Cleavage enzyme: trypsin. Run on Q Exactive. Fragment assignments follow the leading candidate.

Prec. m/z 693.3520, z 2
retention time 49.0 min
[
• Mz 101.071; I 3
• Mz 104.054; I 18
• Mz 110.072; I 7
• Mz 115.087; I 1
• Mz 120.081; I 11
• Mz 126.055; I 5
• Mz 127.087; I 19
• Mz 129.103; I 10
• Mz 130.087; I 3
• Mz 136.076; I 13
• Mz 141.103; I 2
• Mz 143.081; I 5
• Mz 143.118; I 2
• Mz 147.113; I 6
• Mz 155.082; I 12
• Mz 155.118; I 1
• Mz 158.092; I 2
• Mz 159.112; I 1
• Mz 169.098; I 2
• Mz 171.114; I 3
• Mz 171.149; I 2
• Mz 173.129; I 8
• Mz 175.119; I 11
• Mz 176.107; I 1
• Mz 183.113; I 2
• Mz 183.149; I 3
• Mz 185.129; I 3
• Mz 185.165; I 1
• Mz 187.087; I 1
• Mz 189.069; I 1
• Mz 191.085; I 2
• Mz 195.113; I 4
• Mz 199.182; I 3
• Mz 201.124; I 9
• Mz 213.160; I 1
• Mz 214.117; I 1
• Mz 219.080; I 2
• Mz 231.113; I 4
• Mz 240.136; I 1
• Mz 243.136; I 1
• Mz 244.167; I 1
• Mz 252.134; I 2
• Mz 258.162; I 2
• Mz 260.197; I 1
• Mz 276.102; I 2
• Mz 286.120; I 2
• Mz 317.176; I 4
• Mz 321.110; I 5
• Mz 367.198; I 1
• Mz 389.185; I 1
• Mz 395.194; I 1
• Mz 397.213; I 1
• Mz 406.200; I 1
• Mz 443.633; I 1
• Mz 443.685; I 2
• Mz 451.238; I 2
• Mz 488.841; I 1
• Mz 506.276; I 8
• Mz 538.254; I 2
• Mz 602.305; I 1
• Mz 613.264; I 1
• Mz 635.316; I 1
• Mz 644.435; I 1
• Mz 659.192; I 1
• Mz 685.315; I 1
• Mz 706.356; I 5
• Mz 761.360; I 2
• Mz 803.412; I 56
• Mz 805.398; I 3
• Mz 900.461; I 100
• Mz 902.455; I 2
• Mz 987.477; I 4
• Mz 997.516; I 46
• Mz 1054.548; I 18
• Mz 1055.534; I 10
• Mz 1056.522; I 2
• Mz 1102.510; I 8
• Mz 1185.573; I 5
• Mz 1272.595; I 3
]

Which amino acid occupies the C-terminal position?
Arginine, R.

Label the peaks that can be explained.
175.12 [y1] | 506.28 [y4] | 635.32 [y5] | 706.36 [y6] | 803.41 [y7] | 900.46 [y8] | 997.52 [y9] | 1054.55 [y10] | 1185.57 [y11] | 1272.60 [y12] | 201.12 [b2] | 389.19 [b4] | 158.09 [y1-NH3] | 183.11 [b2-H2O] | 173.13 [a2] | 127.09 [int. GP-CO] | 141.10 [int. PA-CO] | 155.08 [int. GP] | 169.10 [int. PA] | 189.07 [int. MG] | 191.09 [int. SM-CO] | 195.11 [int. PP] | 219.08 [int. SM] | 252.13 [int. GPP] | 276.10 [int. SMG] | 286.12 [int. MGP] | 395.19 [int. PPAE] | 613.26 [int. PPAESM] | 104.05 [M immonium]

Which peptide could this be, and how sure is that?
ISMGPPPAESMLR (0.99)

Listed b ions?
b2 and b4.

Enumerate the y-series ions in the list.
y1, y4, y5, y6, y7, y8, y9, y10, y11 and y12.